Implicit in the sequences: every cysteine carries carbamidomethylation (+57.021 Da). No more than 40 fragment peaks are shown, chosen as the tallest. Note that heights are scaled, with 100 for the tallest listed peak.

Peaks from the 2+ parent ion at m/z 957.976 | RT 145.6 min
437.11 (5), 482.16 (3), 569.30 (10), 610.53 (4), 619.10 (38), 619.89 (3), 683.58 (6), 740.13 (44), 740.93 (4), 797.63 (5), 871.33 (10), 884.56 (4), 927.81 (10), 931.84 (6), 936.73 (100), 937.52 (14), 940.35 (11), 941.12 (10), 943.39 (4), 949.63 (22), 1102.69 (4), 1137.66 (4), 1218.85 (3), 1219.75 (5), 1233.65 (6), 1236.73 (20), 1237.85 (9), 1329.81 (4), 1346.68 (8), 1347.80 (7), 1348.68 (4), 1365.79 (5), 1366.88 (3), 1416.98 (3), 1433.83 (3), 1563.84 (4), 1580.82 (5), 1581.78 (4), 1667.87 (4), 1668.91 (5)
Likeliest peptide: (+43.01)-MFDIEPRVAMLSFSTK (prob. 0.90)
Elemental formula: C85H135N21O25S2
Monoisotopic mass: 1913.9379 Da
Backbone bonds with an ion: 12 of 15
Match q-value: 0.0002
Protein's organism: Bacillus subtilis
Precursor neutral mass: 1913.937 Da
Order not fixed by the main ion series: P6-V8, T15-K16
Peak labels:
482.16 y4
569.30 y5 +S
884.56 y8 +AML
1236.73 y11 +PRV
619.10 y11++
1365.79 y12 +E
683.58 y12++
740.13 y13++ +I
797.63 y14++ +D
871.33 y15++ +F
437.11 b3 +(+43.01)-MFD
1102.69 b9
1233.65 b10 +M
1346.68 b11 +L
1433.83 b12 +S
1580.82 b13 +F
1667.87 b14 +S
1218.85 y11-H2O
1219.75 y11-NH3
1329.81 b11-NH3
1563.84 b13-NH3
1237.85 y11 isotope
1366.88 y12 isotope
1581.78 b13 isotope
1668.91 b14 isotope

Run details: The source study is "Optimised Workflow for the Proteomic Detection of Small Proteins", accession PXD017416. The biological source of the sample is Bacillus subtilis subsp. subtilis str. 168. Sample details: strain: 168 trp+; material: cells; extract: Lys-C digest; method: LTQ Orbitrap Elite, CID. Fragmentation = CID. Fragment m/z values are accurate only to about 0.5.